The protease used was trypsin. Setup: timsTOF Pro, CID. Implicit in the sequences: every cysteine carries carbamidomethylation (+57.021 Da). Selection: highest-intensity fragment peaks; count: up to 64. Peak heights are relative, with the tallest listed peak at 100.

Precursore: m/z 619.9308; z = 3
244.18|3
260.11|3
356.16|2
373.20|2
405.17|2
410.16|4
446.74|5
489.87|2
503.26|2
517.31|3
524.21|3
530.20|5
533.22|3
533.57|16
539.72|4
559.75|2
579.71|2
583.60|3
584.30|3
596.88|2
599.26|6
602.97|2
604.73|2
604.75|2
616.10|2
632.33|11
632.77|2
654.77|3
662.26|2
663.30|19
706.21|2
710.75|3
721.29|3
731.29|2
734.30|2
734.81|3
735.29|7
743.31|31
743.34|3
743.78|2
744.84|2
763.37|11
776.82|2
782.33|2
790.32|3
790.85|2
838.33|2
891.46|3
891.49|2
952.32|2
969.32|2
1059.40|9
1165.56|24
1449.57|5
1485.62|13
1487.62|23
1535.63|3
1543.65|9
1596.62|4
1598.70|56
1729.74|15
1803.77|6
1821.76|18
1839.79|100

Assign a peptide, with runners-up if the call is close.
{"QMICCCNKMDATTPK": 0.99}

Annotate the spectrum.
517.31 → y5
632.33 → y6
763.37 → y7
891.46 → y8
503.26 → y9²⁺
1165.56 → y10
663.30 → y11²⁺
1485.62 → y12
743.31 → y12²⁺
1598.70 → y13
533.57 → y13³⁺
1729.74 → y14
260.11 → b2
533.22 → b4
654.77 → y11-NH3²⁺
734.30 → y12-H2O²⁺
790.85 → y13-H2O²⁺
356.16 → b3-NH3
539.72 → b8-NH3²⁺
604.73 → b9-H2O²⁺
662.26 → b10-H2O²⁺
1596.62 → b13-H2O
405.17 → int(MIC)